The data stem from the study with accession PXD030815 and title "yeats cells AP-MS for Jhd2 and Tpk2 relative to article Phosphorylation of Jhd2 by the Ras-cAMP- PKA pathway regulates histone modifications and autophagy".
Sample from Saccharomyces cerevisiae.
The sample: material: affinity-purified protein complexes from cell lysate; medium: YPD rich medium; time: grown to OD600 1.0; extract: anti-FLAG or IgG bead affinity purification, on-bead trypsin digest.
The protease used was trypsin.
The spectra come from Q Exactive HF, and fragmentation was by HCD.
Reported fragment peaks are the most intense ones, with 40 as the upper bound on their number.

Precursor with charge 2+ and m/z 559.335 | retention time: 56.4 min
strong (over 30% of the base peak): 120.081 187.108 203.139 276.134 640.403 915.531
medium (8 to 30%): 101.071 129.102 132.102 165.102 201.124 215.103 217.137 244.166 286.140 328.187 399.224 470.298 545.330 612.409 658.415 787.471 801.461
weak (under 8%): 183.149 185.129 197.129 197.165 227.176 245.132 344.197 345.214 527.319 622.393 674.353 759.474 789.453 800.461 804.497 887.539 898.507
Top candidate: KILDGIFQIA
Match probability: 0.99
PTMs: none
Calculated monoisotopic mass: 1116.6543 Da
Bond coverage: 5 of 9
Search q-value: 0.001
Protein: Histidine--tRNA ligase, mitochondrial (HTS1, P07263)
Position in protein: 214-223
Organism: Saccharomyces cerevisiae
Measured neutral mass: 1116.655 Da
Specificity: one end was not made by the enzyme
Order not shown by the fragments: K1-D4, I9-A10
Peak assignments:
203.139: y2
470.298: b4
527.319: b5
640.403: b6
787.471: b7
915.531: b8
185.129: y2-H2O
622.393: b6-H2O
898.507: b8-NH3
612.409: a6
759.474: a7
887.539: a8
227.176: IL internal
276.134: FQ internal
286.140: LDG internal
399.224: ILDG internal
101.071: imm(Q)
120.081: imm(F)